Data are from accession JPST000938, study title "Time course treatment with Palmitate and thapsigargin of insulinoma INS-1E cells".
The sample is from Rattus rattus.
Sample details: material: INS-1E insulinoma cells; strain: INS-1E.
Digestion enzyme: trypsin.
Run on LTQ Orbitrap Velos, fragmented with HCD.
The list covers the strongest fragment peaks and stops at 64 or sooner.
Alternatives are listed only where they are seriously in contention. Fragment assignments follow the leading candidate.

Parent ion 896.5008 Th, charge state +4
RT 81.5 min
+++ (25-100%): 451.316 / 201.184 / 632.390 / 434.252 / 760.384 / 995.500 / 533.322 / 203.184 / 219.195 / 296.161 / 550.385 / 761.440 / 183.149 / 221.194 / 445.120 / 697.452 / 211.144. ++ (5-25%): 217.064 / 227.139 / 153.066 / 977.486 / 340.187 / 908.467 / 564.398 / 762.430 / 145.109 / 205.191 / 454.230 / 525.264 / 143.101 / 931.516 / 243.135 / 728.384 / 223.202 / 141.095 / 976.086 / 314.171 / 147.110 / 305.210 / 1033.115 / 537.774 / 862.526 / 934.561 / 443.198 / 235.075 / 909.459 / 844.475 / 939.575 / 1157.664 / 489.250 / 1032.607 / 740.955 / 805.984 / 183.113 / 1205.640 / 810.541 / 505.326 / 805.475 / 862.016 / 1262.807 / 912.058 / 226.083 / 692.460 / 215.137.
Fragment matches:
* 451.316 = y1
* 564.398 = y2
* 692.460 = y3
* 934.561 = y5
* 740.955 = y7(2+)
* 805.475 = y8(2+)
* 862.016 = y9(2+)
* 1032.607 = y12(2+)
* 434.252 = b1
* 533.322 = b2
* 632.390 = b3
* 761.440 = b4
* 908.467 = b5
* 995.500 = b6
* 1205.640 = b8
* 844.475 = b5-64
* 977.486 = b6-18
* 505.326 = a2
* 296.161 = internal AIE-18
* 314.171 = internal AIE
* 340.187 = internal PLE
* 454.230 = internal PLEN
* 525.264 = internal PLENA
* 305.210 = tag ion
* 805.984 = y8(2+) 13C
* 862.526 = y9(2+) 13C
* 909.459 = b5 13C
* 1033.115 = y12(2+) 13C
Best match: (+304.21)-EVVEM(+15.99)SPLENAIEVLENK(+304.21)NQQLK(+304.21)
Estimated confidence: confident
Modified residues: an iTRAQ 8-plex tag on the N-terminus, oxidation on M5, an iTRAQ 8-plex tag on K18 and an iTRAQ 8-plex tag on K23 | Monoisotopic mass: 3581.9743 Da | Precursor error: -0.1 ppm | Backbone bonds with an ion: 15 of 22 | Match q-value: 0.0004